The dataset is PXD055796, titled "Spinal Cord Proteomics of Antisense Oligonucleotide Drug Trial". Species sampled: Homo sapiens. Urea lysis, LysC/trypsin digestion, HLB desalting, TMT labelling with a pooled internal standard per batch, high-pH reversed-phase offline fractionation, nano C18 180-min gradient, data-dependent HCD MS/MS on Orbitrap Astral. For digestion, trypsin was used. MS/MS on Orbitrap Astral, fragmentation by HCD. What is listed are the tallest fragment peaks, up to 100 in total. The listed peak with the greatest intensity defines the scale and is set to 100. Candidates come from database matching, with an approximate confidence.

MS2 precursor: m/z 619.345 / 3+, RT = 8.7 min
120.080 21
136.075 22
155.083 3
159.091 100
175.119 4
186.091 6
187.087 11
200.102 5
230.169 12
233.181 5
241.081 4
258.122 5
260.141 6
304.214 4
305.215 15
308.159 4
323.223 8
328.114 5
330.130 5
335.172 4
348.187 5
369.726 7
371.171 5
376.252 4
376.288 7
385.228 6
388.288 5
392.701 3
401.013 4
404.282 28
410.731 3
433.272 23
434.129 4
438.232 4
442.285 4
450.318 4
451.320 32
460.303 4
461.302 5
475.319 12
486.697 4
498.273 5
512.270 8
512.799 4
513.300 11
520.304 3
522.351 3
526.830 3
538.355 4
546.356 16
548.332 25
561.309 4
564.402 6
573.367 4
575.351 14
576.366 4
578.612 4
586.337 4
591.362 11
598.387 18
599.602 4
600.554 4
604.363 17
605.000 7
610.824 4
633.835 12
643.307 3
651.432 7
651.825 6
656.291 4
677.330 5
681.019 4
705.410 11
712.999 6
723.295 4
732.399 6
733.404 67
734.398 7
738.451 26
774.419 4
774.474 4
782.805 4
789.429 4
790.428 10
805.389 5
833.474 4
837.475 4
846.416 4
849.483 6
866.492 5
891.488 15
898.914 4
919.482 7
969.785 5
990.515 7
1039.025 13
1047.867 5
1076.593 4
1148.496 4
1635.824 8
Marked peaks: y1 +K(tmtpro) = 451.32 | y2 +F = 598.39 | y4 +GT(-h2o) = 738.45 | y4^2+ = 369.73 | b1 +(tmtpro)-V = 404.28 | b2 +A = 475.32 | b3 +E = 604.36 | b4 +E = 733.40 | b5 +W = 919.48 | b6 +A = 990.52 | y5-NH3 = 849.48 | a1 = 376.29 | a3 = 576.37 | a4 = 705.41 | a5 = 891.49 | int. AQ = 200.10 | int. WA = 258.12 | int. AEE = 330.13 | imm(F) = 120.08 | imm(W) = 159.09 | intact tag = 305.22
Proposed sequence: (tmtpro)-VAEEWAQGT(-h2o)FK(tmtpro) [fairly confident, 90%]
Mods: a TMTpro tag on the N-terminus, dehydration on T9 and a TMTpro tag on K11
Molecular formula: C74[13C]14H132N16[15N]4O23
Theoretical neutral mass: 1855.0125 Da
Matched intensity: 46%
Bonds covered: 9 of 10
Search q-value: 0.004
Species: Homo sapiens
Observed mass: 1855.013 Da